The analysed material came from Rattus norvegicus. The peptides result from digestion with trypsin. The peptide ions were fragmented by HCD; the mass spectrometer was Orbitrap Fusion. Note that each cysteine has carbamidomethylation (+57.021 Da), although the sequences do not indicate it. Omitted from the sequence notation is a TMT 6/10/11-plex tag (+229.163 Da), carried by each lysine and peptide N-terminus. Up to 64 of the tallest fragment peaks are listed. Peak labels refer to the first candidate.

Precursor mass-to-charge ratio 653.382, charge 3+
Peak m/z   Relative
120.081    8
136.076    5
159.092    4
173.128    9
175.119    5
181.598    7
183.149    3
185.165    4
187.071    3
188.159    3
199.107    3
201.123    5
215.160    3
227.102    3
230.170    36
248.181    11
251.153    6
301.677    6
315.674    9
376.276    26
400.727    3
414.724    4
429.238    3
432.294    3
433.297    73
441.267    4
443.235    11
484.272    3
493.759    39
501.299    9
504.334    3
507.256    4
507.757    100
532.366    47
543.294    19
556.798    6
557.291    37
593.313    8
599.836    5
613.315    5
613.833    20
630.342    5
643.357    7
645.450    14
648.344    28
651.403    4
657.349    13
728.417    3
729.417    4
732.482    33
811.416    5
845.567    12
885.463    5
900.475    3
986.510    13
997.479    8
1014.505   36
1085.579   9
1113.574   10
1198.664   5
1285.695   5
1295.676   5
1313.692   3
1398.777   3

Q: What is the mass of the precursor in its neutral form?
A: From (m/z − 1.00728) × 3 we get 1957.124 Da.

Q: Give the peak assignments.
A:
mz,ion
173.128,internal-LS-CO
187.071,internal-GE
199.107,internal-PT
201.123,internal-LS
227.102,internal-EP
230.170,intact tag
251.153,b2²⁺
315.674,b3²⁺
376.276,y1
414.724,b5²⁺
433.297,y2
443.235,b6²⁺
484.272,b2-NH3
501.299,b2
507.757,b7²⁺
532.366,y3
557.291,b8²⁺
613.315,b3-NH3
613.833,b9²⁺
630.342,b3
645.450,y4
648.344,b10-H2O²⁺
657.349,b10²⁺
732.482,y5
811.416,b5-NH3
845.567,y6
885.463,b6
986.510,a7
997.479,b7-NH3
1014.505,b7
1085.579,a8
1113.574,b8
1285.695,a10
1295.676,b10-H2O
1313.692,b10

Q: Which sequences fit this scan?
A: RDEPTGEVLSLVGK [firm, 99%]